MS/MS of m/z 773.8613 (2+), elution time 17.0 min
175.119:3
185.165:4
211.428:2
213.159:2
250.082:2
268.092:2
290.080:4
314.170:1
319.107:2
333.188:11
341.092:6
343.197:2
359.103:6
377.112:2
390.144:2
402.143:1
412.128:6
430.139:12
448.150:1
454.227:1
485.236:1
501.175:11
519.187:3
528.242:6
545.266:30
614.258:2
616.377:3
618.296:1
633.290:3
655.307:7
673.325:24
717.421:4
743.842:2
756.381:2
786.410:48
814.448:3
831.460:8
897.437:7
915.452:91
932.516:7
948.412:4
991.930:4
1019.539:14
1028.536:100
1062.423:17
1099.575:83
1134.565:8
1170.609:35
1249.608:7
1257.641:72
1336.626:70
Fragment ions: y1 +R at 175.119, y3 +SA at 333.188, y5 +PD at 545.266, y6 +Q at 673.325, y7 +I at 786.410, y8 +E at 915.452, y9 +L at 1028.536, y10 +A at 1099.575, y11 +A at 1170.609, y12 +S at 1257.641, b2 +EC[Carbamidomethyl] at 290.080, b3 +S at 377.112, b4 +A at 448.150, b5 +A at 519.187, y5-NH3 at 528.242, y8-H2O at 897.437, b3-H2O at 359.103, b4-H2O at 430.139, b5-H2O at 501.175, b6-H2O at 614.258, int(ALE) at 314.170, int(C[Carbamidomethyl]SA) at 319.107, int(SAAL) at 343.197, int(C[Carbamidomethyl]SAA) at 390.144, int(IQPD) at 454.227
Peptide matches:
1. EC[Carbamidomethyl]SAALEIQPDSAR [secure]
Error: -0.8 ppm; Explained intensity: 75%; Bond coverage: 10 of 13; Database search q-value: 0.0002; From protein: PB1 domain-containing protein (PPAR00522_LOCUS13407, A0A7S0V5M7); Position in protein: 90-103; Order not shown by the fragments: E1-C2, P10-D11, S12-A13

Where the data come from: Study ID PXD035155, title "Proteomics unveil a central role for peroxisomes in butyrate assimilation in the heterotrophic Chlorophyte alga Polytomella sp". Sample: Polytomella sp. SAG 198.80. The sample: strain: SAG 198.80; material: cells; medium: HAP medium with acetate (1 gC/L); time: exponential growth phase. The proteins underwent trypsin digestion. Spectra were acquired on Q Exactive HF.